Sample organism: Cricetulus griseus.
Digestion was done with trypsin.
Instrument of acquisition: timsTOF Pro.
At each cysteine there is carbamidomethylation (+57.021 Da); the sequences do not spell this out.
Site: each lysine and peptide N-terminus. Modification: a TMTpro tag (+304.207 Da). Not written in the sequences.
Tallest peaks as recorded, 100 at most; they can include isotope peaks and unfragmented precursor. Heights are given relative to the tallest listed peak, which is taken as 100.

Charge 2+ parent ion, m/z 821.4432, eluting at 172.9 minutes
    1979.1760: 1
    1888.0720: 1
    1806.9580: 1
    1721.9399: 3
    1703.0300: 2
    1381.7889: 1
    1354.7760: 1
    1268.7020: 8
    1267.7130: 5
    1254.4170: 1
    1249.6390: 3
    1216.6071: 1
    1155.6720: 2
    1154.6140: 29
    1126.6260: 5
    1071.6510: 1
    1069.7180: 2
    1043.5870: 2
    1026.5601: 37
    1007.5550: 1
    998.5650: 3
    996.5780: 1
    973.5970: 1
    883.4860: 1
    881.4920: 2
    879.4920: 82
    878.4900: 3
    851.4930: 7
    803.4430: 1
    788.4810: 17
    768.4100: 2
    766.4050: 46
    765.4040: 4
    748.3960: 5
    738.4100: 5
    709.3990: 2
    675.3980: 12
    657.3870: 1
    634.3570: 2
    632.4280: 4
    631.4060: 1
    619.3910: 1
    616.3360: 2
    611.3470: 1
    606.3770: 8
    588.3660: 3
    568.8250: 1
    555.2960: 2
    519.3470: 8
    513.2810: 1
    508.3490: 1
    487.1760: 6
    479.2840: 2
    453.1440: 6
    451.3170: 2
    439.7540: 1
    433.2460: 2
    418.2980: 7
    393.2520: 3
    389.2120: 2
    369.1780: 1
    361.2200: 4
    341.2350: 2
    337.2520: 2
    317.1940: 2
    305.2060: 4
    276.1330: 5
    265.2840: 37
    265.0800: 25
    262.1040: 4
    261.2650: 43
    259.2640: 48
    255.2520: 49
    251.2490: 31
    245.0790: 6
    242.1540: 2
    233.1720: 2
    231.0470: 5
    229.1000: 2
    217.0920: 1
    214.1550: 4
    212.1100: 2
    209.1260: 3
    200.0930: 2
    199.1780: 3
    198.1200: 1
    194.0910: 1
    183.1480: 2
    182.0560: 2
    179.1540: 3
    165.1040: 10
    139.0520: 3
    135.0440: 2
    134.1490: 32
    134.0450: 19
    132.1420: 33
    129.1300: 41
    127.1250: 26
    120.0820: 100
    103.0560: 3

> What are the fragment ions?
y2 +QD (262.1040) | y5 +QLL (616.3360) | b1 +I (418.2980) | b2 +T (519.3470) | b3 +S (606.3770) | b4 +C (766.4050) | b5 +I (879.4920) | b6 +F (1026.5601) | b7 +Q (1154.6140) | b8 +L (1267.7130) | y2-NH3 (245.0790) | b3-H2O (588.3660) | b4-H2O (748.3960) | a4 (738.4100) | a5 (851.4930) | a6 (998.5650) | a7 (1126.6260) | internal FQ (276.1330) | imm(F) (120.0820) | reporter (127.1250) | reporter (129.1300) | reporter (132.1420) | reporter (134.1490)

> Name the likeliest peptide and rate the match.
1) ITSCIFQLLQD, 0.99

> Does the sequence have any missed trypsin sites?
Missed cleavages: none.